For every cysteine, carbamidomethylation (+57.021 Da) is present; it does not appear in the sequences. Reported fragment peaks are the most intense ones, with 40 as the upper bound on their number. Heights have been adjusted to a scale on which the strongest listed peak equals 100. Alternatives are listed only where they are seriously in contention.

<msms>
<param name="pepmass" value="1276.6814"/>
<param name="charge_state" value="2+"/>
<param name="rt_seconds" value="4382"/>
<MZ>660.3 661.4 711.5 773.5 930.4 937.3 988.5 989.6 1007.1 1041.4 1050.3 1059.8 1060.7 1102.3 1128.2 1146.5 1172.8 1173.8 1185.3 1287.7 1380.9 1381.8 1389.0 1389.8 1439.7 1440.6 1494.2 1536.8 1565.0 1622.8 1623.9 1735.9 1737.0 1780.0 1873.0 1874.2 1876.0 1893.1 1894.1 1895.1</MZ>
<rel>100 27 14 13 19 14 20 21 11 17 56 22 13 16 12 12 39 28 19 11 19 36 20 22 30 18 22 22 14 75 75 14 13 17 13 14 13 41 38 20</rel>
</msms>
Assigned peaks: y6+ (660.3), y15+ (1622.8), y15+ M+1 (1623.9), y19++ (1050.3), b18+ (1893.1), y11+ (1172.8), b18+ M+1 (1894.1), y11+ M+1 (1173.8), y6+ M+1 (661.4), y10+ (1059.8), a10+ (989.6), y13+ (1389.0), y9+ (988.5), b9+ (930.4), b13+ (1380.9), b17+ (1780.0), y17++ (937.3), b15+ (1565.0), y16+ (1735.9), y7+ (773.5), y16+ M+1 (1737.0), y17+ (1873.0), y10+ M+1 (1060.7), b18-NH3+ (1876.0), y21++ (1128.2), y12+ (1287.7)
Peptide matches:
* ALIGVPEHISFTDLASQLPPSFGR (high)
PTMs: none; Monoisotopic mass: 2551.3435 Da; Mass error: +1.9 ppm; Intensity explained: 73%; Protein match: Ribosomal protein L30 ferredoxin-like fold domain-containing protein (Tb09.211.0230, Q38ED8); Position in protein: 128-151; Species: Trypanosoma brucei; Precursor neutral mass: 2551.348 Da; Order taken from the database: A1-I3, G4-V5, P6-E7, S10-F11, S16-Q17, P19-R24

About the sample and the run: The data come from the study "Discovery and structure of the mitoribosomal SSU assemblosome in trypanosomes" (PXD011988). Sample species: Trypanosoma brucei brucei TREU927. Experimental condition: strain: TREU927; material: affinity-purified mitoribosomal small subunit assembly intermediate. Peptides were generated by digestion with trypsin. The instrument used was LTQ Orbitrap Elite. Expect fragment mass errors of up to 0.5 m/z.